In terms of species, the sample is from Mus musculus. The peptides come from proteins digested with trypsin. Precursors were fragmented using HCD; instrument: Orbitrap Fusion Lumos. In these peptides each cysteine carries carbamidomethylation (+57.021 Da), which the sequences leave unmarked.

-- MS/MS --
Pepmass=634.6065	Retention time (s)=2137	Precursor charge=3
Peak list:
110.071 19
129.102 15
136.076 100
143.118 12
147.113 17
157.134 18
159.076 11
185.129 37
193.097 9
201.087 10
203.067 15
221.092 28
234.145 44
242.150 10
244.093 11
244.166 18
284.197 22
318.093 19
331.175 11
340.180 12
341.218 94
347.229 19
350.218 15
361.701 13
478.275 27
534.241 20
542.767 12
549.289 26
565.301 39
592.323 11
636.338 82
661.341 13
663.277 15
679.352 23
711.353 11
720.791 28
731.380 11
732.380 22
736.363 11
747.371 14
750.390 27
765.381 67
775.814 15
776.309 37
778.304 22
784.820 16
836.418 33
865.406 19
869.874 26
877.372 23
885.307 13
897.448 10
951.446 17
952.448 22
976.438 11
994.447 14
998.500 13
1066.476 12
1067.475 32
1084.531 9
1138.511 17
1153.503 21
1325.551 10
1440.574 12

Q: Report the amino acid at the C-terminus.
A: Lysine, i.e. K.

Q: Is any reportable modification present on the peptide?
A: No, none.

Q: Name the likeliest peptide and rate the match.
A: YGLQDSDEEEEEHPPK (prob. 0.99)

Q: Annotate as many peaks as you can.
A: 110.071 imm(H) | 129.102 y1-18 | 136.076 imm(Y) | 147.113 y1 | 193.097 a2 | 221.092 b2 | 244.166 y2 | 318.093 internal DSD | 341.218 y3 | 478.275 y4 | 663.277 y11^2 | 720.791 y12^2 | 736.363 y6 | 775.814 y13-18^2 | 776.309 y13-17^2 | 784.820 y13^2 | 865.406 y7 | 869.874 y15^2 | 976.438 y8-18 | 994.447 y8 | 1325.551 y11 | 1440.574 y12
Probable second peptide in the scan: LVHQNSASDDAEASMISK, charge 3, m/z 634.97; its peaks: 234.145 y2 | 347.229 y3 | 350.218 b3 | 565.301 y5 | 592.323 b5 | 636.338 y6 | 679.352 b6 | 750.390 b7 | 765.381 y7 | 836.418 y8 | 951.446 y9 | 952.448 b9 | 1066.476 y10 | 1067.475 b10 | 1138.511 b11 | 1153.503 y11